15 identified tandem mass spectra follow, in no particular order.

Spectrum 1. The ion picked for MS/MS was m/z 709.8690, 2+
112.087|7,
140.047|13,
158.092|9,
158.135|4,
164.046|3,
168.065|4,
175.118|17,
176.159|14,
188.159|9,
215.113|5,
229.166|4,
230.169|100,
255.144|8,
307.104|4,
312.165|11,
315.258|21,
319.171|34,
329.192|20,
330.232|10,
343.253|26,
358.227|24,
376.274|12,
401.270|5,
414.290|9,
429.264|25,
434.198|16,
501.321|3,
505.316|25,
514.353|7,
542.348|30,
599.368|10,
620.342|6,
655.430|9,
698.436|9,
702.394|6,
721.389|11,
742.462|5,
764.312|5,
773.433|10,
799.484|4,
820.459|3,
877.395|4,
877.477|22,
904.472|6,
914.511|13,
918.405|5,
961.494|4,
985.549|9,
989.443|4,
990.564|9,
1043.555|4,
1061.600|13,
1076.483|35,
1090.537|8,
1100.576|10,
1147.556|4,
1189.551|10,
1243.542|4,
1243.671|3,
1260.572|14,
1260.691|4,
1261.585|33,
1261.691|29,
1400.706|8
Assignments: {"y(1)": 175.118, "y(3)": 329.192, "y(9)": 918.405, "y(10)": 989.443, "y(11)": 1076.483, "b(1)": 343.253, "b(3)": 501.321, "b(5)": 702.394, "b(6)": 773.433, "b(7)": 904.472, "b(8)": 961.494, "b(9)": 1090.537, "b(10)": 1147.556, "y(1)-NH3": 158.092, "y(2)-NH3": 255.144, "y(3)-NH3": 312.165, "a(1)": 315.258, "immonium R-NH3": 112.087, "tag ion": 230.169}
Best candidate: (tmt)-LSASNAMGEGPR [99%]
PTMs: a TMT 6/10/11-plex tag on the N-terminus
Formula: C55[13C]4H100N17[15N]O20S
Matched intensity: 38%
Backbone bonds with an ion: 10 of 11
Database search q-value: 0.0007
Order not shown by the fragments: S4-N5

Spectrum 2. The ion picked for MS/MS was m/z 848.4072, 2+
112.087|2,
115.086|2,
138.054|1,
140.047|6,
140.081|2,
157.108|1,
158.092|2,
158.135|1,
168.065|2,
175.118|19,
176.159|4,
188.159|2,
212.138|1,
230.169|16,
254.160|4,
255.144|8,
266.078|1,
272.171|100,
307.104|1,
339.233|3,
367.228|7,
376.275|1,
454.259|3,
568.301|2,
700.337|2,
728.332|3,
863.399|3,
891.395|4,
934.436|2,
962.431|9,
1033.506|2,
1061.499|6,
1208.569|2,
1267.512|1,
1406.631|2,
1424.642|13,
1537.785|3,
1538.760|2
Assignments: {"y(1)": 175.118, "y(2)": 272.171, "b(1)": 367.228, "b(2)": 454.259, "b(3)": 568.301, "b(4)": 728.332, "b(5)": 891.395, "b(6)": 962.431, "b(7)": 1061.499, "b(8)": 1208.569, "b(10)": 1424.642, "y(1)-H2O": 157.108, "y(1)-NH3": 158.092, "y(2)-H2O": 254.160, "y(2)-NH3": 255.144, "b(10)-H2O": 1406.631, "a(1)": 339.233, "a(4)": 700.337, "a(5)": 863.399, "a(6)": 934.436, "a(7)": 1033.506, "immonium R-NH3": 112.087, "tag ion": 230.169}
Best candidate: (tmt)-HSNC(cam)YAVFTDPR [99%]
PTMs: a TMT 6/10/11-plex tag on the N-terminus and carbamidomethylation on C4
Formula: C71[13C]4H111N20[15N]O22S
Matched intensity: 87%
Backbone bonds with an ion: 10 of 11
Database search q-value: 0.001
Order not shown by the fragments: T9-D10

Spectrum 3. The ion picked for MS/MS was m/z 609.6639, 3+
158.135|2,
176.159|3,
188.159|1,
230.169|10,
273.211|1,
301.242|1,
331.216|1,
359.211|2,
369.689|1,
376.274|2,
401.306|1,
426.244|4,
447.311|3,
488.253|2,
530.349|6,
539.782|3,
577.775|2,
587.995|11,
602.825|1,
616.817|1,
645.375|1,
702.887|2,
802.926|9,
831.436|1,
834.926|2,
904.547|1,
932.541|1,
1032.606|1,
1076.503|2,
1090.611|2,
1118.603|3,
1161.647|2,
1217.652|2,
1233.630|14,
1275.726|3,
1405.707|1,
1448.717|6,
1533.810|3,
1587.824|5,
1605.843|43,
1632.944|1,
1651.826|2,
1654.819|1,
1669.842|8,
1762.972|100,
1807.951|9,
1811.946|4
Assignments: {"y(1)": 376.274, "y(2)": 447.311, "b(1)": 359.211, "b(2)": 488.253, "b(4)": 932.541, "b(6)": 1118.603, "b(7)": 1233.630, "y(3)-CH4SO": 530.349, "y(4)-CH4SO": 645.375, "y(6)-CH4SO": 831.436, "y(8)-CH4SO": 1275.726, "a(1)": 331.216, "a(4)": 904.547, "a(6)": 1090.611, "tag ion": 230.169}
Best candidate: (tmt)-EESK(tmt)GEDM(ox)AK(tmt) [90%]
PTMs: a TMT 6/10/11-plex tag on the N-terminus, a TMT 6/10/11-plex tag on K4, oxidation on M8 and a TMT 6/10/11-plex tag on K10
Formula: C68[13C]12H134N15[15N]3O27S
Matched intensity: 19%
Backbone bonds with an ion: 7 of 9
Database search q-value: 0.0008
Order not shown by the fragments: S3-K4, G5-E6

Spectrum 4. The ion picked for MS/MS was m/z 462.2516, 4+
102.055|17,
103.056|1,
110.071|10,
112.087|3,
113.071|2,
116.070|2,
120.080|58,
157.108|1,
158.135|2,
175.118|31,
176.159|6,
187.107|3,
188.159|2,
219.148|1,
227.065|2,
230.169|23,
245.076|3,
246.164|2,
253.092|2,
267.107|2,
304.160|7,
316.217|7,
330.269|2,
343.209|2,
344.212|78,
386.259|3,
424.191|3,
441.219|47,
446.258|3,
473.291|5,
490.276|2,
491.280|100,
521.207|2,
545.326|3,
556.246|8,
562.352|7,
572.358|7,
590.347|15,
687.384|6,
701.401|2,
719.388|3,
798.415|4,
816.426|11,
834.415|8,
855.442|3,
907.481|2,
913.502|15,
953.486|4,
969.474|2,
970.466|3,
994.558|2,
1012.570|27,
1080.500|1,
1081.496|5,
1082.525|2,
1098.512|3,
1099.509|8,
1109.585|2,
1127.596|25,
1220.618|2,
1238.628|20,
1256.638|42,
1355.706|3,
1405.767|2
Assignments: {"y(1)": 175.118, "y(2)": 304.160, "y(3)": 441.219, "y(4)": 556.246, "y(5)": 913.502, "y(6)": 1012.570, "y(7)": 1127.596, "y(8)": 1256.638, "y(9)": 1355.706, "b(1)": 344.212, "b(2)": 491.280, "b(3)": 590.347, "b(4)": 719.388, "b(5)": 834.415, "b(8)": 1405.767, "y(1)-H2O": 157.108, "y(3)-NH3": 424.191, "y(6)-H2O": 994.558, "y(7)-H2O": 1109.585, "y(8)-H2O": 1238.628, "a(1)": 316.217, "a(3)": 562.352, "internal ED-H2O": 227.065, "internal ED": 245.076, "internal DH": 253.092, "internal HE": 267.107, "internal K(tmt)D": 473.291, "internal DVK(tmt)": 572.358, "internal DVK(tmt)D": 687.384, "internal EDVK(tmt)": 701.401, "immonium E": 102.055, "immonium H": 110.071, "immonium R-NH3": 112.087, "immonium F": 120.080, "tag ion": 230.169}
Best candidate: (tmt)-NFVEDVK(tmt)DHER [99%]
PTMs: a TMT 6/10/11-plex tag on the N-terminus and a TMT 6/10/11-plex tag on K7
Formula: C75[13C]8H130N20[15N]2O25
Matched intensity: 87%
Backbone bonds with an ion: 10 of 10
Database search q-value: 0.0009
Order not shown by the fragments: none

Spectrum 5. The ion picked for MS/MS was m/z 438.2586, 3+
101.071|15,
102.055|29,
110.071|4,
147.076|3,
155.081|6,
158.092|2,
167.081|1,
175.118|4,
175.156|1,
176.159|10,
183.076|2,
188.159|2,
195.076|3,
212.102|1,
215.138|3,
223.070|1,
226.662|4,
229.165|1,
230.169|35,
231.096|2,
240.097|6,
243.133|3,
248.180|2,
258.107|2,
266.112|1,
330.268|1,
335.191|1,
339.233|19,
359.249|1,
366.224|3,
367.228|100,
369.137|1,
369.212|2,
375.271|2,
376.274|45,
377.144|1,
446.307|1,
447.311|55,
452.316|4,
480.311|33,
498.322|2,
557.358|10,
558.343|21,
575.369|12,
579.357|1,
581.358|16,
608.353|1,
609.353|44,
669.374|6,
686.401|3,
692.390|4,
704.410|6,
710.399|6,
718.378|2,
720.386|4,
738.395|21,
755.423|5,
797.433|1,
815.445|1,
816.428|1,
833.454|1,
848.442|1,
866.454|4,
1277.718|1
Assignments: {"y(1)": 376.274, "y(2)": 447.311, "y(3)": 575.369, "y(4)": 704.410, "y(5)": 833.454, "b(1)": 367.228, "b(2)": 480.311, "b(3)": 609.353, "b(4)": 738.395, "b(5)": 866.454, "y(1)-NH3": 359.249, "y(3)-H2O": 557.358, "y(3)-NH3": 558.343, "y(4)-H2O": 686.401, "y(5)-H2O": 815.445, "y(5)-NH3": 816.428, "b(4)-H2O": 720.386, "b(5)-H2O": 848.442, "a(1)": 339.233, "a(2)": 452.316, "a(3)": 581.358, "a(4)": 710.399, "internal LE-CO": 215.138, "internal EQ-H2O": 240.097, "internal LE": 243.133, "internal EQ": 258.107, "immonium Q": 101.071, "immonium E": 102.055, "immonium H": 110.071, "tag ion": 230.169}
Best candidate: (tmt)-HLEEQAK(tmt) [99%]
PTMs: a TMT 6/10/11-plex tag on the N-terminus and a TMT 6/10/11-plex tag on K7
Formula: C52[13C]8H99N13[15N]2O17
Matched intensity: 86%
Backbone bonds with an ion: 6 of 6
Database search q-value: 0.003
Order not shown by the fragments: none

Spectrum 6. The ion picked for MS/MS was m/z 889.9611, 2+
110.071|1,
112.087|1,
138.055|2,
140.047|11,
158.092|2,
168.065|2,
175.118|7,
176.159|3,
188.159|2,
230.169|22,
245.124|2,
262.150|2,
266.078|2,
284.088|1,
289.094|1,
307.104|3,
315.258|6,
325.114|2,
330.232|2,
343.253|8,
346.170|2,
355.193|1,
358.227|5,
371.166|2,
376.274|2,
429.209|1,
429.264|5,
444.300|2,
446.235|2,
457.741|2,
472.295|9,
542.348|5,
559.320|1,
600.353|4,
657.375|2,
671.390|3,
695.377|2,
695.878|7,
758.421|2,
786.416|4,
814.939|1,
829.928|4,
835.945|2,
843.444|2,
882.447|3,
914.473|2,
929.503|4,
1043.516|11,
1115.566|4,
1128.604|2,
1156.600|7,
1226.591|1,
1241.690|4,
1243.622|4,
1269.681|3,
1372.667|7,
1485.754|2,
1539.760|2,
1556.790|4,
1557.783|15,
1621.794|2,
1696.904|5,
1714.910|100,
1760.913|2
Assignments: {"y(1)": 175.118, "y(2)": 262.150, "b(1)": 343.253, "b(2)": 472.295, "b(3)": 600.353, "b(4)": 657.375, "b(5)": 786.416, "b(6)": 843.444, "b(7)": 914.473, "b(8)": 1043.516, "b(9)": 1156.600, "b(10)": 1269.681, "y(1)-NH3": 158.092, "y(2)-NH3": 245.124, "y(3)-NH3": 346.170, "y(4)-CH4SO": 446.235, "y(5)-CH4SO": 559.320, "y(9)-CH4SO": 929.503, "y(11)-CH4SO": 1115.566, "y(12)-CH4SO": 1243.622, "y(13)-CH4SO": 1372.667, "a(1)": 315.258, "a(2)": 444.300, "a(5)": 758.421, "a(9)": 1128.604, "a(10)": 1241.690, "immonium R-NH3": 112.087, "tag ion": 230.169}
Best candidate: (tmt)-LEQGEGAEIIM(ox)TSR [99%]
PTMs: a TMT 6/10/11-plex tag on the N-terminus and oxidation on M11
Formula: C71[13C]4H128N19[15N]O27S
Matched intensity: 38%
Backbone bonds with an ion: 12 of 13
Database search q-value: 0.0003
Order not shown by the fragments: M11-T12

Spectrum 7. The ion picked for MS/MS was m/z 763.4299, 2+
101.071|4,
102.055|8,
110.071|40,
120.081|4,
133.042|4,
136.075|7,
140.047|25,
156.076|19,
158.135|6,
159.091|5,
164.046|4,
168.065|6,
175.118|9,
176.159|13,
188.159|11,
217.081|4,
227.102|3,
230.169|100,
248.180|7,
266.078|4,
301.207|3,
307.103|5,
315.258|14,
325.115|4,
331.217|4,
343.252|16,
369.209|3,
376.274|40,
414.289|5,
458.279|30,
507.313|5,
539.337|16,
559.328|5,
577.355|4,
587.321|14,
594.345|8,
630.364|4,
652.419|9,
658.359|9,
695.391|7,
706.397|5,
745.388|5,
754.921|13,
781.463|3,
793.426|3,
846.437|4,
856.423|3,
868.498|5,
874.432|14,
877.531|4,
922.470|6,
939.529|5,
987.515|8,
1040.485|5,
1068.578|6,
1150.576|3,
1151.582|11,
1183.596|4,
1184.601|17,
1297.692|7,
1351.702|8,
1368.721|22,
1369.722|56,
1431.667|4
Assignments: {"y(1)": 376.274, "y(2)": 539.337, "y(3)": 652.419, "y(4)": 781.463, "y(5)": 868.498, "y(6)": 939.529, "y(7)": 1068.578, "y(8)": 1183.596, "b(1)": 343.252, "b(2)": 458.279, "b(3)": 587.321, "b(4)": 658.359, "b(5)": 745.388, "b(6)": 874.432, "b(7)": 987.515, "b(8)": 1150.576, "b(6)-H2O": 856.423, "a(1)": 315.258, "a(3)": 559.328, "a(4)": 630.364, "a(6)": 846.437, "immonium E": 102.055, "immonium Y": 136.075, "tag ion": 230.169}
Best candidate: (tmt)-IDEASELYK(tmt) [99%]
PTMs: a TMT 6/10/11-plex tag on the N-terminus and a TMT 6/10/11-plex tag on K9
Formula: C63[13C]8H114N12[15N]2O22
Matched intensity: 47%
Backbone bonds with an ion: 8 of 8
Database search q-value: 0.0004
Order not shown by the fragments: none

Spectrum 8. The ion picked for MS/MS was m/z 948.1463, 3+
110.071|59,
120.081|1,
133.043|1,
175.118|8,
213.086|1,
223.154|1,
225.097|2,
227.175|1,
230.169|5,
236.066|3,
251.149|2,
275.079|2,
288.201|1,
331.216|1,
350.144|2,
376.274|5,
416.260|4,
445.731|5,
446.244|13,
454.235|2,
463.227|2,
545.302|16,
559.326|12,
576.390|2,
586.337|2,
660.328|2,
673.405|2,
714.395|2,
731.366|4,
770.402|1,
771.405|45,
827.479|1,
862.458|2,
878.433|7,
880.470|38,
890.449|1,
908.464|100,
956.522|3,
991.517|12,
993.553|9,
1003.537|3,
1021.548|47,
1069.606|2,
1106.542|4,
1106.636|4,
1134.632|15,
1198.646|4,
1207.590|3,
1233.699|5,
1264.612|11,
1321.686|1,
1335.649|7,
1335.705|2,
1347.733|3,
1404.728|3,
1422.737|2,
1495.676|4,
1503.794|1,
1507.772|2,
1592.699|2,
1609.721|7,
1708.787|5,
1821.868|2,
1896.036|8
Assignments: {"y(1)": 175.118, "y(2)": 288.201, "y(3)": 416.260, "y(4)": 545.302, "y(5)": 660.328, "y(6)": 731.366, "y(7)": 878.433, "y(8)": 991.517, "y(9)": 1106.542, "y(10)": 1207.590, "y(11)": 1264.612, "y(12)": 1335.649, "y(13)": 1495.676, "y(14)": 1609.721, "y(15)": 1708.787, "y(16)": 1821.868, "b(1)": 331.216, "b(2)": 446.244, "b(3)": 559.326, "b(5)": 771.405, "b(6)": 908.464, "b(7)": 1021.548, "b(8)": 1134.632, "b(9)": 1233.699, "b(10)": 1347.733, "b(11)": 1507.772, "y(14)-NH3": 1592.699, "b(6)-H2O": 890.449, "b(6)-H2O(2+)": 445.731, "b(7)-H2O": 1003.537, "a(6)": 880.470, "a(7)": 993.553, "a(8)": 1106.636, "internal PD": 213.086, "internal HL-CO": 223.154, "internal LI": 227.175, "internal HL": 251.149, "internal NC(cam)": 275.079, "internal PDH": 350.144, "internal LPDH": 463.227, "immonium H": 110.071, "immonium F": 120.081, "immonium C(cam)": 133.043, "tag ion": 230.169}
Best candidate: (tmt)-TDLPDHLIVNC(cam)AGTDIFADEQIR [99%]
PTMs: a TMT 6/10/11-plex tag on the N-terminus and carbamidomethylation on C11
Formula: C120[13C]4H197N32[15N]O41S
Matched intensity: 91%
Backbone bonds with an ion: 21 of 22
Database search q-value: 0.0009
Order not shown by the fragments: P4-D5

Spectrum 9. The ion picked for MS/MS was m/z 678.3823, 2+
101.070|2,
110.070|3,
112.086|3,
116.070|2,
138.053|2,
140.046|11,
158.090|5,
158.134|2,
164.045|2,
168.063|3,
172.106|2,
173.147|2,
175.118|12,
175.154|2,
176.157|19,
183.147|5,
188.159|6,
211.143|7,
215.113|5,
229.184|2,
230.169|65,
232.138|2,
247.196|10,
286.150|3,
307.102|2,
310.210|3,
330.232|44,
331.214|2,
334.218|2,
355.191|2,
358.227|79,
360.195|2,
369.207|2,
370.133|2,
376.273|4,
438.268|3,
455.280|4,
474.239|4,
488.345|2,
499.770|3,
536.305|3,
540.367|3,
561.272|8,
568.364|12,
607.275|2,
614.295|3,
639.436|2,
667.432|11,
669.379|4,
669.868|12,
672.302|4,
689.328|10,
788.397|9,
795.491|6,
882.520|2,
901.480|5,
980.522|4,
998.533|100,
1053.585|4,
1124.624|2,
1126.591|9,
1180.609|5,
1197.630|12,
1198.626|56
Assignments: {"y(1)": 175.118, "y(2)": 232.138, "y(4)": 360.195, "y(6)": 474.239, "y(7)": 561.272, "y(8)": 689.328, "y(9)": 788.397, "y(10)": 901.480, "y(11)": 998.533, "y(11)(2+)": 499.770, "b(1)": 358.227, "b(2)": 455.280, "b(3)": 568.364, "b(4)": 667.432, "b(5)": 795.491, "b(6)": 882.520, "b(9)": 1053.585, "b(10)": 1124.624, "y(1)-NH3": 158.090, "y(2)-NH3": 215.113, "y(3)-NH3": 286.150, "y(8)-NH3": 672.302, "y(11)-H2O": 980.522, "a(1)": 330.232, "a(3)": 540.367, "a(4)": 639.436, "parent-H2O(2+)": 669.379, "parent-NH3(2+)": 669.868, "internal PL-CO": 183.147, "internal PL": 211.143, "internal PLV": 310.210, "internal PLVQ": 438.268, "immonium Q": 101.070, "immonium R-NH3": 112.086, "tag ion": 230.169}
Best candidate: (tmt)-QPLVQSGGGAGR [99%]
PTMs: a TMT 6/10/11-plex tag on the N-terminus
Formula: C54[13C]4H99N18[15N]O18
Matched intensity: 72%
Backbone bonds with an ion: 10 of 11
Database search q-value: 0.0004
Order not shown by the fragments: none

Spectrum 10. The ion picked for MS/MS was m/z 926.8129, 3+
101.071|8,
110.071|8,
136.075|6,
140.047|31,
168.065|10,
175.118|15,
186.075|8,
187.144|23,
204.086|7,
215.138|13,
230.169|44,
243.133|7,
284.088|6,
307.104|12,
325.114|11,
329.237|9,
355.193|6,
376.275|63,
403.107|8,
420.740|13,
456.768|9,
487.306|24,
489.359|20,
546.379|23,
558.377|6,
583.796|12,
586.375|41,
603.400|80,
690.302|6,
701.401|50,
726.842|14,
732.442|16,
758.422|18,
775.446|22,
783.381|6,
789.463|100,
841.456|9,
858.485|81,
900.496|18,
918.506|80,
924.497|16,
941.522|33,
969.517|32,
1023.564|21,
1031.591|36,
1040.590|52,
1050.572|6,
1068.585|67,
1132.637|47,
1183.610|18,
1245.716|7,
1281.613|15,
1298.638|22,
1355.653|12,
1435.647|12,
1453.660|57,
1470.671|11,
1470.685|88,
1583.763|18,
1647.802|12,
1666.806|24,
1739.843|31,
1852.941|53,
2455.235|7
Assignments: {"y(1)": 376.275, "y(2)": 489.359, "y(3)": 546.379, "y(4)": 603.400, "y(5)": 732.442, "y(6)": 789.463, "y(7)": 918.506, "y(8)": 1031.591, "y(9)": 1132.637, "y(10)": 1245.716, "b(1)": 329.237, "b(3)": 487.306, "b(4)": 586.375, "b(5)": 701.401, "b(6)": 758.422, "y(7)-H2O": 900.496, "b(7)-CH4SO": 841.456, "b(8)-CH4SO": 969.517, "b(9)-CH4SO": 1068.585, "b(10)-CH4SO": 1183.610, "a(4)": 558.377, "immonium Q": 101.071, "tag ion": 230.169}
Best candidate: (tmt)-VGTVDGM(ox)QVDNGDITIEGEGGLK(tmt) [99%]
PTMs: a TMT 6/10/11-plex tag on the N-terminus, oxidation on M7 and a TMT 6/10/11-plex tag on K23
Formula: C111[13C]8H198N28[15N]2O43S
Matched intensity: 50%
Backbone bonds with an ion: 15 of 22
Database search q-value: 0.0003
Order not shown by the fragments: G2-T3, M7-D13

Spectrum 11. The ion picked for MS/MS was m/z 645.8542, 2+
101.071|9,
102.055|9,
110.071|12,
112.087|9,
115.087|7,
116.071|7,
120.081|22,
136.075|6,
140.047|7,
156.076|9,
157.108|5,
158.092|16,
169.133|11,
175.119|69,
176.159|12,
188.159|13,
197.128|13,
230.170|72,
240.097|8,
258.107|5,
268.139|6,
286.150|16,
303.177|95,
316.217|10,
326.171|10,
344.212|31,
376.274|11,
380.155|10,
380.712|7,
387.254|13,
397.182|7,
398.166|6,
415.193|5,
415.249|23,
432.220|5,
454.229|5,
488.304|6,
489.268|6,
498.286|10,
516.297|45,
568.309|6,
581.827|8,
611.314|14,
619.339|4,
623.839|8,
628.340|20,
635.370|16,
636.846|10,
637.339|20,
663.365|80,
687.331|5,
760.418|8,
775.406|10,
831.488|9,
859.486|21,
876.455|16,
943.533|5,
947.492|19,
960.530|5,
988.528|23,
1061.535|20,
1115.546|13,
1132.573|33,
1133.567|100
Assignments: {"y(1)": 175.119, "y(2)": 303.177, "y(3)": 432.220, "y(5)": 628.340, "y(6)": 775.406, "y(7)": 876.455, "y(8)": 947.492, "b(1)": 344.212, "b(2)": 415.249, "b(3)": 516.297, "b(4)": 663.365, "b(5)": 760.418, "b(6)": 859.486, "b(7)": 988.528, "y(1)-H2O": 157.108, "y(1)-NH3": 158.092, "y(2)-NH3": 286.150, "y(3)-NH3": 415.193, "y(5)-NH3": 611.314, "b(3)-H2O": 498.286, "a(1)": 316.217, "a(2)": 387.254, "a(3)": 488.304, "a(4)": 635.370, "a(6)": 831.488, "a(7)": 960.530, "parent-H2O(2+)": 636.846, "parent-NH3(2+)": 637.339, "internal PV-CO": 169.133, "internal PV": 197.128, "internal EQ-H2O": 240.097, "internal EQ": 258.107, "internal PVE": 326.171, "internal PVEQ": 454.229, "immonium Q": 101.071, "immonium E": 102.055, "immonium R-NH3": 112.087, "immonium F": 120.081, "tag ion": 230.170}
Best candidate: (tmt)-NATFPVEQR [99%]
PTMs: a TMT 6/10/11-plex tag on the N-terminus
Formula: C54[13C]4H92N15[15N]O17
Matched intensity: 71%
Backbone bonds with an ion: 8 of 8
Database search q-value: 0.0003
Order not shown by the fragments: none

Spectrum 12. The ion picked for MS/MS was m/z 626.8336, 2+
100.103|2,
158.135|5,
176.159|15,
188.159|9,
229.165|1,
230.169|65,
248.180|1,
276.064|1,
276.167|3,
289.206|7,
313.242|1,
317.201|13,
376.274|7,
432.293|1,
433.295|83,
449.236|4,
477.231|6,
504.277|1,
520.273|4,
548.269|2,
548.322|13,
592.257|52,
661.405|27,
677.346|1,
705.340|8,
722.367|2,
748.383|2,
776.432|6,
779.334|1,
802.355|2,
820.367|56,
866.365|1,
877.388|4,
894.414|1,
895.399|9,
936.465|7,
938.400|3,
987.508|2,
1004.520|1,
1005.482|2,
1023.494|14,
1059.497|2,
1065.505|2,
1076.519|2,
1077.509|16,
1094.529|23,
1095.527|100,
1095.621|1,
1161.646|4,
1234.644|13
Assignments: {"y(1)": 376.274, "y(2)": 433.295, "y(3)": 548.322, "y(4)": 661.405, "y(5)": 776.432, "y(6)": 936.465, "b(1)": 317.201, "b(2)": 477.231, "b(3)": 592.257, "b(4)": 705.340, "b(5)": 820.367, "b(6)": 877.388, "b(5)-H2O": 802.355, "a(1)": 289.206, "a(2)": 449.236, "a(4)": 677.346, "internal C(cam)D": 276.064, "tag ion": 230.169}
Best candidate: (tmt)-SC(cam)DLDGK(tmt) [99%]
PTMs: a TMT 6/10/11-plex tag on the N-terminus, carbamidomethylation on C2 and a TMT 6/10/11-plex tag on K7
Formula: C46[13C]8H91N11[15N]2O18S
Matched intensity: 59%
Backbone bonds with an ion: 6 of 6
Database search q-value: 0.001
Order not shown by the fragments: none

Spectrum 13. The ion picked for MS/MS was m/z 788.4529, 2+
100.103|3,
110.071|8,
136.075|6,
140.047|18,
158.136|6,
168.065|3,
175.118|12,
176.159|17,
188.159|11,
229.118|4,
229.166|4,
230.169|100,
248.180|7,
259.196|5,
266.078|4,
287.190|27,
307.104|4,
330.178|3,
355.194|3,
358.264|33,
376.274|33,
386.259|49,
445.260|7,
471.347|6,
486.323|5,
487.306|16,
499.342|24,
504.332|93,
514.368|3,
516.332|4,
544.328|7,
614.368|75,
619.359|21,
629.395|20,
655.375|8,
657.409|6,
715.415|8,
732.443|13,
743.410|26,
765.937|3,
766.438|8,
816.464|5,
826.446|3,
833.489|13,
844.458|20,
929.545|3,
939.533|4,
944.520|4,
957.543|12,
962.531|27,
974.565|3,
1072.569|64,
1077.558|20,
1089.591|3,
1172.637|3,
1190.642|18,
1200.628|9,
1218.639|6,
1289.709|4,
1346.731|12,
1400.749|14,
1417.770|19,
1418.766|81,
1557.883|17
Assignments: {"y(1)": 376.274, "y(2)": 504.332, "y(3)": 619.359, "y(4)": 732.443, "y(5)": 833.489, "y(6)": 962.531, "y(7)": 1077.558, "y(8)": 1190.642, "y(9)": 1289.709, "b(1)": 287.190, "b(2)": 386.259, "b(3)": 499.342, "b(4)": 614.368, "b(5)": 743.410, "b(6)": 844.458, "b(7)": 957.543, "b(8)": 1072.569, "b(9)": 1200.628, "y(2)-H2O": 486.323, "y(2)-NH3": 487.306, "y(4)-NH3": 715.415, "y(5)-NH3": 816.464, "y(6)-H2O": 944.520, "y(8)-H2O": 1172.637, "b(6)-H2O": 826.446, "b(7)-H2O": 939.533, "a(1)": 259.196, "a(2)": 358.264, "a(3)": 471.347, "a(7)": 929.545, "internal ID": 229.118, "tag ion": 230.169}
Best candidate: (tmt)-GVIDETLDQK(tmt) [99%]
PTMs: a TMT 6/10/11-plex tag on the N-terminus and a TMT 6/10/11-plex tag on K10
Formula: C63[13C]8H120N14[15N]2O23
Matched intensity: 69%
Backbone bonds with an ion: 9 of 9
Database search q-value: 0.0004
Order not shown by the fragments: none

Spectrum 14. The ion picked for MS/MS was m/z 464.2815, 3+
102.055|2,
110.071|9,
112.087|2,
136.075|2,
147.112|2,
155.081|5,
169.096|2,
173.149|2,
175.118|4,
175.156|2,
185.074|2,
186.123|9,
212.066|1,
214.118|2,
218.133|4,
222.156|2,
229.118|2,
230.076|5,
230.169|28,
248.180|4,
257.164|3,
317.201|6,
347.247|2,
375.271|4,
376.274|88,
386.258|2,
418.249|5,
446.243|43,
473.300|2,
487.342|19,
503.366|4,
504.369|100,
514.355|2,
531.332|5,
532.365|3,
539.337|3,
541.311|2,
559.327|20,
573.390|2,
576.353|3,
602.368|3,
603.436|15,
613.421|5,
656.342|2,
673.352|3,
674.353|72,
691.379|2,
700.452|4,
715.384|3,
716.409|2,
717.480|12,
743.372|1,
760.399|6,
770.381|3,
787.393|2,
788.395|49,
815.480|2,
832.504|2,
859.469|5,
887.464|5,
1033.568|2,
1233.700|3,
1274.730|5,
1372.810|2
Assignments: {"y(1)": 376.274, "b(1)": 317.201, "b(2)": 446.243, "b(3)": 559.327, "b(4)": 674.353, "b(3)-H2O": 541.311, "b(4)-H2O": 656.342, "a(2)": 418.249, "a(3)": 531.332, "internal LD": 229.118, "immonium E": 102.055, "tag ion": 230.169}
Best candidate: (tmt)-SELDDILK(tmt) [85%]
PTMs: a TMT 6/10/11-plex tag on the N-terminus and a TMT 6/10/11-plex tag on K8
Formula: C56[13C]8H109N11[15N]2O20
Matched intensity: 44%
Backbone bonds with an ion: 5 of 7
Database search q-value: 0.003
Order not shown by the fragments: D5-L7

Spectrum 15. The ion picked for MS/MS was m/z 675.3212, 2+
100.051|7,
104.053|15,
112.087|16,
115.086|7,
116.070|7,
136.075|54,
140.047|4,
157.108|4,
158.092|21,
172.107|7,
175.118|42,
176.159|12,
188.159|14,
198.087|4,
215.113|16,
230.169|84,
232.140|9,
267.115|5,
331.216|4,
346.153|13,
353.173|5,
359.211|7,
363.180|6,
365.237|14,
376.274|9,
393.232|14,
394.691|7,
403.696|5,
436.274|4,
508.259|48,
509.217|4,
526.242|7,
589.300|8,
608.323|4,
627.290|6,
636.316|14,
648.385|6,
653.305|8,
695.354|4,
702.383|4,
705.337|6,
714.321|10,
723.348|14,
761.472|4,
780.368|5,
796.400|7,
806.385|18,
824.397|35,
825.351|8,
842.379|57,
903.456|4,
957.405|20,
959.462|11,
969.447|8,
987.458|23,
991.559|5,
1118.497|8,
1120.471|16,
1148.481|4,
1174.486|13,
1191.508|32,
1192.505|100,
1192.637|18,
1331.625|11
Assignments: {"y(1)": 175.118, "y(2)": 232.140, "y(3)": 363.180, "y(4)": 526.242, "y(5)": 627.290, "y(6)": 714.321, "y(7)": 842.379, "y(8)": 957.405, "b(1)": 393.232, "b(2)": 508.259, "b(3)": 636.316, "b(4)": 723.348, "b(5)": 824.397, "b(6)": 987.458, "b(7)": 1118.497, "y(1)-H2O": 157.108, "y(1)-NH3": 158.092, "y(2)-NH3": 215.113, "y(3)-NH3": 346.153, "y(4)-NH3": 509.217, "y(7)-NH3": 825.351, "b(4)-H2O": 705.337, "b(5)-H2O": 806.385, "b(6)-H2O": 969.447, "a(1)": 365.237, "a(3)": 608.323, "a(4)": 695.354, "a(5)": 796.400, "a(6)": 959.462, "immonium M": 104.053, "immonium R-NH3": 112.087, "immonium Y": 136.075, "tag ion": 230.169}
Best candidate: (tmt)-YDQSTYMGR [99%]
PTMs: a TMT 6/10/11-plex tag on the N-terminus
Formula: C55[13C]4H89N14[15N]O19S
Matched intensity: 64%
Backbone bonds with an ion: 8 of 8
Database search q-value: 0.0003
Order not shown by the fragments: none

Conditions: This sample is of Nematostella vectensis origin. Digestion of the proteins employed trypsin. Spectrometer: Q Exactive.